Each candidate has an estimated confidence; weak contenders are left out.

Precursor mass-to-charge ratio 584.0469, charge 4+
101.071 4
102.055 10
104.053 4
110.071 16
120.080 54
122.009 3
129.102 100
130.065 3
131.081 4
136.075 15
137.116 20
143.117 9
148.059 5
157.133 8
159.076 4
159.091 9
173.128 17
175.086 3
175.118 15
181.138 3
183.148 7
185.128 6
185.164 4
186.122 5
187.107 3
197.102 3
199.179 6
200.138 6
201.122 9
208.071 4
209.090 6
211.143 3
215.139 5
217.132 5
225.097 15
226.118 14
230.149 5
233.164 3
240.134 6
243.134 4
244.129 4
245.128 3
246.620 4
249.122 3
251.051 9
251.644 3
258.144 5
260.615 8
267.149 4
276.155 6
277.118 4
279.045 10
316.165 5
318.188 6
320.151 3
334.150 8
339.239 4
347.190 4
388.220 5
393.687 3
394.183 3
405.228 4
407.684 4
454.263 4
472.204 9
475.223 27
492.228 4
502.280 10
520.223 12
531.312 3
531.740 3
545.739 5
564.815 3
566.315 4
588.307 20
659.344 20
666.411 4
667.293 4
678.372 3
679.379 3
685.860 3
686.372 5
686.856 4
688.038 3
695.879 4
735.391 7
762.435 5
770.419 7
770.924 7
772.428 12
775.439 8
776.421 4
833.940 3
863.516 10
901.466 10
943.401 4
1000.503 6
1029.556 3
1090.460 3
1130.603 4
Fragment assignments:
175.118  y_1
475.223  y_4
588.307  y_5
659.344  y_6
772.428  y_7
901.466  y_8
1029.556  y_9
1130.603  y_10
695.879  y_12++
833.940  y_14++
225.097  b_2
520.223  b_5
260.615  b_5++
667.293  b_6
334.150  b_6++
407.684  b_7++
943.401  b_8
472.204  b_8++
1090.460  b_9
545.739  b_9++
197.102  a_2
492.228  a_5
101.071  imm. Q
102.055  imm. E
110.071  imm. H
120.080  imm. F
Proposed peptide: SHSAHFFEFLTKELALGQDR
Certainty: 0.99
Modified residues: none | Calculated mass: 2332.1600 Da | Mass error: -0.7 ppm | Bonds covered: 14 of 19 | Measured neutral mass: 2332.158 Da | Order not shown by the fragments: S1-H2, S3-H5, G17-D19

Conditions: Origin (species): Homo sapiens. The sample: material: cell lysate; method: SILAC, Q Exactive; silac pair: MCF-10A vs MCF-7. Digestion was done with trypsin. MS2 fragmentation method: HCD.